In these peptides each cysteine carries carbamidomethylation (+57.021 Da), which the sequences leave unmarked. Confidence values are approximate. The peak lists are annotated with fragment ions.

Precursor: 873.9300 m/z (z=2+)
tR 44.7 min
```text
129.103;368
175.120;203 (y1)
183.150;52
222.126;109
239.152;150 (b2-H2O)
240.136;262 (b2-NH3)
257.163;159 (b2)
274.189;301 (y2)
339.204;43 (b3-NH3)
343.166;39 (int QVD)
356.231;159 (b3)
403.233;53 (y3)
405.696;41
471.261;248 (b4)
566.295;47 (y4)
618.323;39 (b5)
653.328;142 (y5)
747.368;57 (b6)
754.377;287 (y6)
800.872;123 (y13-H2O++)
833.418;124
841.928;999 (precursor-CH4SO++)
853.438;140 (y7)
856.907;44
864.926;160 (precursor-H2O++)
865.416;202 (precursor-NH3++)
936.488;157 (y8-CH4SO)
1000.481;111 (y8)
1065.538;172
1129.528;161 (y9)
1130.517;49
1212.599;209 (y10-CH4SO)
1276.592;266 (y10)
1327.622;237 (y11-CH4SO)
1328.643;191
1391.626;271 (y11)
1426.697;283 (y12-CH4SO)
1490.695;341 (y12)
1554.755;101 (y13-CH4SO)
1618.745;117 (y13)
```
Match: KQVDFEM[Oxidation]VTSYEVR [near certain, 99%]
Modifications: oxidation on M7 | Molecular formula: C76H119N19O26S | Calculated mass: 1745.8294 Da | Mass error: +9.2 ppm | Explained intensity: 84% | Protein: Protocadherin beta-16 (PCDHB16, Q9NRJ7) | Residues: 305-318

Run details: The sample is from Homo sapiens. The digesting enzyme was trypsin. Precursor fragmentation: HCD.